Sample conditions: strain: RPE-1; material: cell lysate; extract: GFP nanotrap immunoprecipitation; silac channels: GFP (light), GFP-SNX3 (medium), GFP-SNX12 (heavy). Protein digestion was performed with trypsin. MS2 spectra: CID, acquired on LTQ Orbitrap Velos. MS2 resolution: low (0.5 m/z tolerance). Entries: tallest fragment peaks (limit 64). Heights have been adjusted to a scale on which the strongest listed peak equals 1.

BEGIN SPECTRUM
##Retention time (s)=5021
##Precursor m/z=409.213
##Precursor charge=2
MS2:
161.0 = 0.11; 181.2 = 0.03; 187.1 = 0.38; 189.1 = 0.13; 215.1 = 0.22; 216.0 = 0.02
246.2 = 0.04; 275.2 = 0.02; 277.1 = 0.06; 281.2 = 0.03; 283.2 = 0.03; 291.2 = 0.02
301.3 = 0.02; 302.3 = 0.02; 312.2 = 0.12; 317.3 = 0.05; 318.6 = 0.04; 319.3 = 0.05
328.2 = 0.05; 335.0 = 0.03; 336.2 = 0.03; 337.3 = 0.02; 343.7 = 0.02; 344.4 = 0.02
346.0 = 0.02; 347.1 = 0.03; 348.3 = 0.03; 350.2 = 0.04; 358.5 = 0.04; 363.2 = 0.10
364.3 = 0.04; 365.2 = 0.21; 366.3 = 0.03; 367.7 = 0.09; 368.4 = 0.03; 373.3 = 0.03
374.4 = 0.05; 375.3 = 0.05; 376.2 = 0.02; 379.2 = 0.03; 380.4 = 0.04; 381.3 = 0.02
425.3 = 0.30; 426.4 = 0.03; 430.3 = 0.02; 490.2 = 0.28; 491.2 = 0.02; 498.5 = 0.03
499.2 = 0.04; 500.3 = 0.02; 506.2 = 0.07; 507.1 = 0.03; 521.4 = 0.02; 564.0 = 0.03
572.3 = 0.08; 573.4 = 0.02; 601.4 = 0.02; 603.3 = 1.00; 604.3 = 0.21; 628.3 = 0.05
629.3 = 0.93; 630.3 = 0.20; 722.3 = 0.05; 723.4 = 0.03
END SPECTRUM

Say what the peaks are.
181.2 [y1+ +R[+6.0201]]; 312.2 [y2+ +M]; 425.3 [y3+ +L]; 572.3 [y4+ +F]; 629.3 [y5+ +G]; 189.1 [b2+ +GM]; 246.2 [b3+ +G]; 506.2 [b5+ +FL]; 161.0 [a2+]; 426.4 [y3+ isotope]; 573.4 [y4+ isotope]; 630.3 [y5+ isotope]

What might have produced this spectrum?
#1 GMGFLMR[+6.0201] 0.99

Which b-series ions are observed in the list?
b2, b3 and b5.

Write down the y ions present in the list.
y1, y2, y3, y4 and y5.

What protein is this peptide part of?
Stalled ribosome sensor GCN1 (GCN1, Q92616), residues 2531 to 2537.